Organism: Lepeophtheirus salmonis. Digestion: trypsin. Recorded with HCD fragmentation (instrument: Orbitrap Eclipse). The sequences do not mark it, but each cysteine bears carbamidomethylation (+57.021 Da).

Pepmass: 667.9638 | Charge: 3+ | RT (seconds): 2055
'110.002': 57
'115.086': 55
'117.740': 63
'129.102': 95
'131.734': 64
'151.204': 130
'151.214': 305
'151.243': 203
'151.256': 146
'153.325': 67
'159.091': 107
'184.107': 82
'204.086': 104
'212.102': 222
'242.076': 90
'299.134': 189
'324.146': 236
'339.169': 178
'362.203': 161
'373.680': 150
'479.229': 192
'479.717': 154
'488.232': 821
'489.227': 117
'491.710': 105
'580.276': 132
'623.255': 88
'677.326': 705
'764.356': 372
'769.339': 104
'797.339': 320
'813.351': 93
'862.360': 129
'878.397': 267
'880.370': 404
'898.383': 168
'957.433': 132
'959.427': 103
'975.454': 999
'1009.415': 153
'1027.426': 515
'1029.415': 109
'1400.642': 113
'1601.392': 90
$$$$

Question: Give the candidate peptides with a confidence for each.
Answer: WHGTWETEPNSPSMSQK
Est. probability: 99%

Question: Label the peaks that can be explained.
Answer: y3 = 362.203, y5 = 580.276, y6 = 677.326, y6++ = 339.169, y7 = 764.356, y8 = 878.397, y9 = 975.454, y9++ = 488.232, b2 = 324.146, b6 = 797.339, b7 = 898.383, b8 = 1027.426, y1-H2O = 129.102, y7-H2O++ = 373.680, y9-H2O++ = 479.229, y9-NH3++ = 479.717, b7-H2O = 880.370, b8-H2O = 1009.415, a6 = 769.339, int PN-CO = 184.107, int PN = 212.102, int PNS = 299.134, W immonium = 159.091

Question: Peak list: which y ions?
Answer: y3, y5, y6, y7, y8 and y9.

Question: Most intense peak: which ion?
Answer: That peak, m/z 975.454, is y9: the last 9 residues (PNSPSMSQK), charge 1+.

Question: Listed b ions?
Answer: b2, b6, b7 and b8.

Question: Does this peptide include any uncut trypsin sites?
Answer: No site was missed.